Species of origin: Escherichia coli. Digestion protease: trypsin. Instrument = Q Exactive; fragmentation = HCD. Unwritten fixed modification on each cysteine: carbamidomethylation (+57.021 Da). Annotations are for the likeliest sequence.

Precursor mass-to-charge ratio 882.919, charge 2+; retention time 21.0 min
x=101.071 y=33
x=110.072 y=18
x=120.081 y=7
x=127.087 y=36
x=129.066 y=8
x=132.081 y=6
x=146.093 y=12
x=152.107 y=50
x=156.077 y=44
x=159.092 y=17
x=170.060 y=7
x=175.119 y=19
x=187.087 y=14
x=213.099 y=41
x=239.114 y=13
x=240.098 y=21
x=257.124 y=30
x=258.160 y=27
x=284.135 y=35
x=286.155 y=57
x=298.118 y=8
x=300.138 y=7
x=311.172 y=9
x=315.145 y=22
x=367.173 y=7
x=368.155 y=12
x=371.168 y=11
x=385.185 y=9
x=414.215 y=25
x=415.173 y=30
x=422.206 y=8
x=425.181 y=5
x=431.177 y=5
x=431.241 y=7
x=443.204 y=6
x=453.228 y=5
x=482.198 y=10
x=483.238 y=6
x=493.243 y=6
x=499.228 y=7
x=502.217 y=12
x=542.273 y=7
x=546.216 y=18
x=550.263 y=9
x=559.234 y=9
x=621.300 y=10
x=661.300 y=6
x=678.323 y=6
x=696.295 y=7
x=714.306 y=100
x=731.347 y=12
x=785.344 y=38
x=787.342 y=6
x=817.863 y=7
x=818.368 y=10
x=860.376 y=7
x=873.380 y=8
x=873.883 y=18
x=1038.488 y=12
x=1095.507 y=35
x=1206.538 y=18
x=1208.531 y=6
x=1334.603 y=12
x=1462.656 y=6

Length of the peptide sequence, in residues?
Residues: 16.

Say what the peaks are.
156.077 y_1 | 213.099 y_2 | 284.135 y_3 | 415.173 y_4 | 546.216 y_5 | 714.306 y_7 | 785.344 y_8 | 1038.488 y_10 | 1095.507 y_11 | 286.155 b_2 | 414.215 b_3 | 542.273 b_4 | 1206.538 y_12-NH3 | 1334.603 y_13-NH3 | 1462.656 y_14-NH3 | 258.160 a_2 | 129.066 AG internal | 257.124 QQ internal | 300.138 PAM internal | 311.172 GGK(cr) internal | 315.145 WQ internal | 371.168 QQGG internal | 385.185 QQQ internal | 431.177 PAMM internal | 443.204 WQQ internal | 502.217 PAMMA internal | 559.234 PAMMAG internal | 101.071 Imm-Q | 110.072 Imm-H | 159.092 Imm-W

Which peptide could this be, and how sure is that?
VWQQQGGK(cr)APAMMAGH
Certainty: 0.90

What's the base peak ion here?
The ion y_7 gives the peak at m/z 714.306; it corresponds to the last 7 residues (PAMMAGH), charge 1+.

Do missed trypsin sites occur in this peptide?
It has none.

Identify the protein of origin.
Malonyl CoA-acyl carrier protein transacylase (fabD, P0AAI9), residues 76 to 91.